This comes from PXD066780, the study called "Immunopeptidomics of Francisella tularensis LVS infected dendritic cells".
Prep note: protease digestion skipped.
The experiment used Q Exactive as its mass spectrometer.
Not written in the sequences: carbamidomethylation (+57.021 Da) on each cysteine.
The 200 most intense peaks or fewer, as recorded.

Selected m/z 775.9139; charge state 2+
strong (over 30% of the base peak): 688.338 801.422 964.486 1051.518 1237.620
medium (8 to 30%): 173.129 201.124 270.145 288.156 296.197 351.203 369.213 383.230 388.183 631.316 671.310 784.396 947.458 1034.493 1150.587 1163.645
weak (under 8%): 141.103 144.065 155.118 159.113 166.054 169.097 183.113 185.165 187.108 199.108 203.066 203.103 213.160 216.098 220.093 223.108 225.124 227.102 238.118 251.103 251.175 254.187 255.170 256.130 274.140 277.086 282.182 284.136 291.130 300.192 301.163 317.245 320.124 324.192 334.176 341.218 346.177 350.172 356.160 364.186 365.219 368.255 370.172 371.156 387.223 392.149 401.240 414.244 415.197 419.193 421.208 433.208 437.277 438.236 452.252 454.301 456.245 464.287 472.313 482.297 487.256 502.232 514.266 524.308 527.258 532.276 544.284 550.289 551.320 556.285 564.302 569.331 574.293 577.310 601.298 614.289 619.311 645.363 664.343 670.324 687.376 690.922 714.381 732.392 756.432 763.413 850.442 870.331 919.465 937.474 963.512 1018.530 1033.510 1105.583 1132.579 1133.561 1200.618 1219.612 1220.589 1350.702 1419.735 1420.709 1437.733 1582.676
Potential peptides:
- ISLSVSYIGSRPASN (near certain, 99%)
Modified residues: none
Formula: C67H111N19O23
Precursor mass error: +2.1 ppm
Matched intensity: 80%
Cleavages seen: 13 of 14
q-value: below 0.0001
Species: Bos taurus
Residues the ladder does not order: S14-N15
Matched peaks:
* 141.103 = internal PA-CO
* 159.113 = internal SV-CO
* 169.097 = internal PA
* 173.129 = a2
* 183.113 = b2-H2O
* 187.108 = internal SV
* 201.124 = b2
* 203.066 = y2-NH3
* 220.093 = y2
* 223.108 = internal SY-CO
* 238.118 = internal PAS-H2O
* 251.103 = internal SY
* 256.130 = internal PAS
* 270.145 = internal SLS-H2O
* 274.140 = internal SVS
* 282.182 = internal LSV-H2O
* 288.156 = internal SLS
* 291.130 = y3
* 296.197 = b3-H2O
* 300.192 = internal LSV
* 301.163 = internal GSR
* 334.176 = internal YIG
* 346.177 = internal SYI-H2O
* 350.172 = internal VSY
* 364.186 = internal SYI
* 370.172 = y4-H2O
* 371.156 = y4-NH3
* 383.230 = b4-H2O
* 387.223 = internal SLSV
* 388.183 = y4
* 401.240 = b4
* 414.244 = internal IGSR
* 421.208 = internal SYIG
* 482.297 = b5-H2O
* 527.258 = y5-NH3
* 544.284 = y5
* 569.331 = b6-H2O
* 614.289 = y6-NH3
* 619.311 = y12^2
* 631.316 = y6
* 670.324 = y7-H2O
* 671.310 = y7-NH3
* 688.338 = y7
* 732.392 = b7-H2O
* 784.396 = y8-NH3
* 801.422 = y8
* 947.458 = y9-NH3
* 964.486 = y9
* 1033.510 = y10-H2O
* 1034.493 = y10-NH3
* 1051.518 = y10
* 1132.579 = y11-H2O
* 1133.561 = y11-NH3
* 1150.587 = y11
* 1163.645 = b11
* 1219.612 = y12-H2O
* 1220.589 = y12-NH3
* 1237.620 = y12
* 1350.702 = y13
* 1419.735 = y14-H2O
* 1420.709 = y14-NH3
* 1437.733 = y14